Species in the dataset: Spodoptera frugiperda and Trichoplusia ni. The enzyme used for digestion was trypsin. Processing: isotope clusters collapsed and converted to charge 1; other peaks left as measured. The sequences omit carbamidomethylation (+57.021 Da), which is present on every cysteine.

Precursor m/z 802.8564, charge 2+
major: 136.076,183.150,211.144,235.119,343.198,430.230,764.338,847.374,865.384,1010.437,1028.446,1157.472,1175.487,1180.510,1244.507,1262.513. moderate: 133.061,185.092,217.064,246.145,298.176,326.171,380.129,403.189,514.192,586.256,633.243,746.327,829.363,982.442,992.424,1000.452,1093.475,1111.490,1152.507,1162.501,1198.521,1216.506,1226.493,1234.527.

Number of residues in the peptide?
A total of 13 residues.

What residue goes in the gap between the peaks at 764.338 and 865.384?
They sit 101.046 apart, and that matches threonine (T) (residue mass 101.048).

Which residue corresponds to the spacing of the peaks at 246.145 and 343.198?
The separation is 97.053, consistent with proline (P) at residue mass 97.053.

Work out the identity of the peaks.
133.06  y1 +N
246.15  y2 +L
343.20  y3 +P
430.23  y4 +S
235.12  b2 +HP
764.34  b6
865.38  b7 +T
1028.45  b8 +Y
1175.49  b9 +M[Oxidation]
1262.51  b10 +S
326.17  y3-NH3
403.19  b3-H2O
633.24  b5-H2O
746.33  b6-H2O
847.37  b7-H2O
1010.44  b8-H2O
1111.49  b9-CH4SO
1157.47  b9-H2O
1198.52  b10-CH4SO
1244.51  b10-H2O
1000.45  a8
1234.53  a10
183.15  int(PL-CO)
185.09  int(SP)
211.14  int(PL)
298.18  int(SPL)
514.19  int(PWDD)
136.08  imm Y

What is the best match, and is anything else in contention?
HPWDDITYM[Oxidation]SPLN (99%)

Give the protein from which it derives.
ATP-citrate synthase (LOC118278502, A0A9R0F5G6, Spodoptera frugiperda), residues 1081 to 1093; the same sequence is also encoded elsewhere (other genes: 2).

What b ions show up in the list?
b2, b6, b7, b8, b9 and b10.